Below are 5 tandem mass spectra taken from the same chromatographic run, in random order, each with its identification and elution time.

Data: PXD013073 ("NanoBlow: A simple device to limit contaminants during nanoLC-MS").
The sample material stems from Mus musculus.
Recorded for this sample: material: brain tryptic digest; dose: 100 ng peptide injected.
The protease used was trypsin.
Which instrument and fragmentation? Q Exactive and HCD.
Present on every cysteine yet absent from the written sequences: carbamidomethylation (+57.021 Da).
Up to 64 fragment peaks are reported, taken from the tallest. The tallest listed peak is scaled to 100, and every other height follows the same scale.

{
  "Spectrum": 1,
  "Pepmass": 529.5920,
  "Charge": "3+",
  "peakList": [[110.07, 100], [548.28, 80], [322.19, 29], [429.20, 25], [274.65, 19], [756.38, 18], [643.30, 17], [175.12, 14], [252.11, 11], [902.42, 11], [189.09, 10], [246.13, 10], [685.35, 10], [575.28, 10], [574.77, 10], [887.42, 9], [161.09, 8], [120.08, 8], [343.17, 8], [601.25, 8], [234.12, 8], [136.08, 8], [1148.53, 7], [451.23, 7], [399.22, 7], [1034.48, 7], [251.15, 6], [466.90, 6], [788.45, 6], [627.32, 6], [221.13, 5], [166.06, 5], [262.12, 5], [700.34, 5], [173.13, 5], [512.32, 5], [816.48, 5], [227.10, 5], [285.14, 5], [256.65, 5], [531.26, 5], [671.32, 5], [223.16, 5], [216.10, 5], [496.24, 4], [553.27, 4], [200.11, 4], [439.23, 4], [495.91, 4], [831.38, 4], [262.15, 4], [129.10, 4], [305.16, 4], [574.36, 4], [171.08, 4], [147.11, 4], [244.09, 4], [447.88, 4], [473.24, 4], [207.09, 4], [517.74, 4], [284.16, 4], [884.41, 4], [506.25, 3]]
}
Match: TSIHNFMAHPEFR (0.99)
Ions assigned: imm(H) 110.07; imm(F) 120.08; a2 161.09; b2-H2O 171.08; y1 175.12; b2 189.09; int IH-CO 223.16; int PE 227.10; int NF-CO 234.12; int IH 251.15; int HN 252.11; int NF 262.12; y4++ 274.65; b3-H2O 284.16; y2-NH3 305.16; y2 322.19; y5++ 343.17; y10+++ 429.20; b4 439.23; y3 451.23; y11+++ 466.90; y12+++ 495.91; y12+++ isotope 496.24; y8++ 517.74; y4 548.28; b5 553.27; y9++ 574.77; y10++ 643.30; y5 685.35; b6 700.34; y6 756.38; b7 831.38; b8-H2O 884.41; y7 887.42; b8 902.42; y8 1034.48; y9 1148.53
Retention time: 47.3 min

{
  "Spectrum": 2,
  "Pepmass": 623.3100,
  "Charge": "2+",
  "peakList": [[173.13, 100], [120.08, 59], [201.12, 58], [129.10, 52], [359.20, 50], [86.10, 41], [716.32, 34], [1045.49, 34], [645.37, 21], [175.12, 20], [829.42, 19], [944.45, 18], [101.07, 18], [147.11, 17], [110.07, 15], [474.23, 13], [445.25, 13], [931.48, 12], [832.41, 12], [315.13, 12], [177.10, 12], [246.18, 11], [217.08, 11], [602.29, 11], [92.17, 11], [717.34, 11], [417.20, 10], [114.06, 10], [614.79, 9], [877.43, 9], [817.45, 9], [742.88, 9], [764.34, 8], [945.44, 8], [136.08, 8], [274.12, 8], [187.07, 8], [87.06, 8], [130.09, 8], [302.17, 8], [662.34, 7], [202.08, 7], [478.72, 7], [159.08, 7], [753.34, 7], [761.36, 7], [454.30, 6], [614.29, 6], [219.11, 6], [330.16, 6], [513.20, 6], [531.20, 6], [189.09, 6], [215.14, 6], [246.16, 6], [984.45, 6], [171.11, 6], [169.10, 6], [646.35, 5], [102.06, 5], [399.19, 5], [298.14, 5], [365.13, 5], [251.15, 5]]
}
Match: SLTDLNQDPSR (0.99)
Ions assigned: imm(L/I) 86.10; imm(N) 87.06; imm(Q) 101.07; a2 173.13; y1 175.12; int TD-CO 189.09; b2 201.12; int LT 215.14; int TD 217.08; b3 302.17; int LTD 330.16; y3 359.20; b4-H2O 399.19; b4 417.20; y4 474.23; y5 602.29; parent-NH3++ 614.79; y7 829.42; y8 944.45; b9 984.45; y9 1045.49
Retention time: 34.4 min

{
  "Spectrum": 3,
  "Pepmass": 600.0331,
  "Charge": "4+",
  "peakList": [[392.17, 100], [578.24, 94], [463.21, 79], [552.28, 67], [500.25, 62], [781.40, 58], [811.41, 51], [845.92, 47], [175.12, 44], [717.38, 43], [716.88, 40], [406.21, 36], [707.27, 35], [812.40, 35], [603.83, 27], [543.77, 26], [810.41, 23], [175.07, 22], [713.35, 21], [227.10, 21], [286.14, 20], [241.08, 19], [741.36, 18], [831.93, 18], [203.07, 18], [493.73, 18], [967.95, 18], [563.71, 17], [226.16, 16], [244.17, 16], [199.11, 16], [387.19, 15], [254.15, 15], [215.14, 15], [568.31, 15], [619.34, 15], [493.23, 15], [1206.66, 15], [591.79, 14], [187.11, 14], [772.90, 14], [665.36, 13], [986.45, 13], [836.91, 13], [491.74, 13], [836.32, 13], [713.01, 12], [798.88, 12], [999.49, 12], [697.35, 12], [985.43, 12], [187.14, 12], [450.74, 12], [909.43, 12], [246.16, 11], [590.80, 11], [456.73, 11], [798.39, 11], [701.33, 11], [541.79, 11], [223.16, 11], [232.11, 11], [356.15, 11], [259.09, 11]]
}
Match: GPVEEEKRPLAPEEEEDAGCR (0.99)
Ions assigned: y1 175.12; int PE-CO 199.11; a3 226.16; int PE 227.10; y4++ 232.11; int EE-H2O 241.08; b3 254.15; int EE 259.09; int EEK 387.19; y3 392.17; y4 463.21; b10++ 568.31; y5 578.24; b11++ 603.83; y6 707.27; b13++ 716.88; b13++ isotope 717.38; b14++ 781.40; y7 836.32; b15-H2O++ 836.91; b15++ 845.92; b17++ 967.95
Retention time: 32.0 min

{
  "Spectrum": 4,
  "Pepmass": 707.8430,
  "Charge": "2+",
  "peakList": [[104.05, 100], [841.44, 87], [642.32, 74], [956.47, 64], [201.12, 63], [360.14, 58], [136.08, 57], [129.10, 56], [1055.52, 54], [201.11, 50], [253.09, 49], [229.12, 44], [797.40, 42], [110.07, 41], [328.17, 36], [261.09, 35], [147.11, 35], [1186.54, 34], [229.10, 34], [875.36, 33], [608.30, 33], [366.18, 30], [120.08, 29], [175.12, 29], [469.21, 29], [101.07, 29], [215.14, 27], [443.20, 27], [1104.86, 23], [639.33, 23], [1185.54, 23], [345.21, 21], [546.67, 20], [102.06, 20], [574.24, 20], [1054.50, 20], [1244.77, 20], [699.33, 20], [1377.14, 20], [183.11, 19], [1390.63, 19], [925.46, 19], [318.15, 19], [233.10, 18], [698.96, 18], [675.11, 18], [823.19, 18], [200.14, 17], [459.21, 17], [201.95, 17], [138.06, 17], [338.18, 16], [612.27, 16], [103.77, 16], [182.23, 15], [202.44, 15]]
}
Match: MPMVDPEAQAPTK (0.99)
Ions assigned: imm(Q) 101.07; imm(E) 102.06; imm(M) 104.05; y1-H2O 129.10; y1 147.11; a2 201.11; b2 229.10; int PMV 328.17; y3 345.21; b3 360.14; int PMVD 443.20; b4 459.21; b5 574.24; y12++ 642.32; parent-NH3++ 699.33; y8 841.44; y9 956.47; y10 1055.52
Retention time: 47.5 min

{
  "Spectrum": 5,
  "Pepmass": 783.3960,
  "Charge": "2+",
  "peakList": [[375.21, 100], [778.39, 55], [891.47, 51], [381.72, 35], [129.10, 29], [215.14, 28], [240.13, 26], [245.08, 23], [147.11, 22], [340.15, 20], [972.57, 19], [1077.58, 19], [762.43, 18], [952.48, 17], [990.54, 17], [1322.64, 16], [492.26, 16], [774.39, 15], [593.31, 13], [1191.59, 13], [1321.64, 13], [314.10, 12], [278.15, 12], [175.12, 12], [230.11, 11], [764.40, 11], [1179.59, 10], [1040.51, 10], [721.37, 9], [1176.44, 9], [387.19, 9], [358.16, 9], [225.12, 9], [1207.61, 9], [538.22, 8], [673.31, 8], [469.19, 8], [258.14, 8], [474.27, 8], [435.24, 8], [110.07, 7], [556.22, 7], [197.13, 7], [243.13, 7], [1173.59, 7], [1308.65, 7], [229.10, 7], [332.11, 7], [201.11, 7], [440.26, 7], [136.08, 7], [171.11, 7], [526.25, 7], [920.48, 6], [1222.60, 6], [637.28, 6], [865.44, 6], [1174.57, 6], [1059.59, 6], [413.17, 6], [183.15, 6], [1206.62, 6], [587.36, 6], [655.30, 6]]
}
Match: EKENLSYDLVPMK (0.99)
Ions assigned: y1-H2O 129.10; imm(Y) 136.08; y1 147.11; b2-H2O 240.13; b2 258.14; y2 278.15; y3 375.21; b3 387.19; y4 474.27; y5 587.36; parent-H2O++ 774.39; y7 865.44; y8 952.48; b10-H2O 1173.59; b10-NH3 1174.57; b10 1191.59; y11 1308.65
Retention time: 56.4 min